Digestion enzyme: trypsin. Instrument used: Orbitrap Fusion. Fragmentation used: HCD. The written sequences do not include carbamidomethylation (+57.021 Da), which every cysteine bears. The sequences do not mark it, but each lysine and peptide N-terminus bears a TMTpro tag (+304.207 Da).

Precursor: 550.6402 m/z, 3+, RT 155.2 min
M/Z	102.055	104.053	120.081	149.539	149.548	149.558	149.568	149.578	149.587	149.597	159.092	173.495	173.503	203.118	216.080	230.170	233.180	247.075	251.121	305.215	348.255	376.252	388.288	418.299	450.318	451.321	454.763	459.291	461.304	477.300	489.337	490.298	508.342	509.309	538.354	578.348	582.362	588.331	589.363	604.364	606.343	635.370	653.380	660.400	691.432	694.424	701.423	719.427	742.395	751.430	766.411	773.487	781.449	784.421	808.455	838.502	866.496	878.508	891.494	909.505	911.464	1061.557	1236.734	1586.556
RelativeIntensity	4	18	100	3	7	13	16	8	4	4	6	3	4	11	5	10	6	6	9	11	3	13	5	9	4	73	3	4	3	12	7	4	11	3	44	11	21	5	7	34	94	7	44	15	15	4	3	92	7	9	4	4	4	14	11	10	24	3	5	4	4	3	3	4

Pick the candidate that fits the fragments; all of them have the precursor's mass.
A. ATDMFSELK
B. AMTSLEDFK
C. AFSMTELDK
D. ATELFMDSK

Choose D, ATELFMDSK.

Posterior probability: 0.99
Peak assignments:
  102.055 E immonium
  104.053 M immonium
  120.081 F immonium
  247.075 internal MD
  305.215 whole tag
  348.255 a1
  376.252 b1
  451.321 y1
  459.291 b2-H2O
  477.300 b2
  538.354 y2
  578.348 a3
  588.331 b3-H2O
  606.343 b3
  635.370 y3-H2O
  653.380 y3
  691.432 a4
  701.423 b4-H2O
  719.427 b4
  766.411 y4-H2O
  784.421 y4
  838.502 a5
  866.496 b5